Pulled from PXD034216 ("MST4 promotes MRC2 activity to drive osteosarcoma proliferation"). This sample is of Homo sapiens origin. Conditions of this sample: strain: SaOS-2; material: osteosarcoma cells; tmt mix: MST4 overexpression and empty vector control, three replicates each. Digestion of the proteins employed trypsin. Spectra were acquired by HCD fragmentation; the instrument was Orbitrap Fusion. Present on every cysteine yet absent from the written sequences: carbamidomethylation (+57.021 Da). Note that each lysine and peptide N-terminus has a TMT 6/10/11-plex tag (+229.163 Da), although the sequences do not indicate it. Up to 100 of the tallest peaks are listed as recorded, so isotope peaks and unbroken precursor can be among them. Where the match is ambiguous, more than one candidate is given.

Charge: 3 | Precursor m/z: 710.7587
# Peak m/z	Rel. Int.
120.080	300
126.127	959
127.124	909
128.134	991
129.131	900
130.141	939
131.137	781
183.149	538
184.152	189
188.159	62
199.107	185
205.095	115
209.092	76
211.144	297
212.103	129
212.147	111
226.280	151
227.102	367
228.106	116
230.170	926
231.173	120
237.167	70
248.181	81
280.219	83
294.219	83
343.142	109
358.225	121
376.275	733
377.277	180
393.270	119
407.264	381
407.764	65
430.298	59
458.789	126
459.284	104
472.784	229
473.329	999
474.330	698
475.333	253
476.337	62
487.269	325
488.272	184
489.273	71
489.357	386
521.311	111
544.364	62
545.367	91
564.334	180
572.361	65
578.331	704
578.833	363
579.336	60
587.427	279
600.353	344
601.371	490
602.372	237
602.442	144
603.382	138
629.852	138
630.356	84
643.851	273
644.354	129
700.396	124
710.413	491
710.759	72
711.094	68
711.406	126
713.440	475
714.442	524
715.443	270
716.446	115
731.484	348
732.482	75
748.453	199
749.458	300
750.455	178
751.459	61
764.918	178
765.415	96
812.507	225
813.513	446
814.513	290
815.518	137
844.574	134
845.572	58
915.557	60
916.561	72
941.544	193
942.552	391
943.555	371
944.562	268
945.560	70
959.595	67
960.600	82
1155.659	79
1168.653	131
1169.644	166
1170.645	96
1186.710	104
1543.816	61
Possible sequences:
* KPEMPNMLEILK (confidence 99%)
Modifications: only the fixed ones
Elemental formula: C88[13C]12H171N18[15N]3O24S2
Error: -0.9 ppm
Taxon: Homo sapiens
Neutral mass: 2129.254 Da
Peak assignments: 128.134 [tag reporter]; 126.127 [tag reporter]; 130.141 [tag reporter]; 230.170 [cleaved tag]; 127.124 [tag reporter]; 129.131 [tag reporter]; 131.137 [tag reporter]; 376.275 [y1+]; 578.331 [b6++]; 813.513 [b3+]; 489.357 [y2+]; 407.264 [b3++]; 578.833 [b6++ isotope]; 731.484 [y4+]; 814.513 [b3+ isotope]; 587.427 [b1+]; 643.851 [b7++]; 472.784 [b4++]; 377.277 [y1+ isotope]; 764.918 [b9++]; 602.442 [y3+]; 815.518 [b3+ 2nd isotope]; 844.574 [y5+]; 644.354 [b7++ isotope]; 700.396 [b8++]; 231.173 [cleaved tag isotope]; 521.311 [b5++]; 343.142 [internal MPN]; 1186.710 [y8+]; 765.415 [b9++ isotope]; 294.219 [b1++]; 1155.659 [b6+]; 732.482 [y4+ isotope]; 710.759 [precursor+++]; 711.094 [precursor+++ isotope]; 407.764 [b3++ isotope]; 579.336 [b6++ 2nd isotope]; 845.572 [y5+ isotope]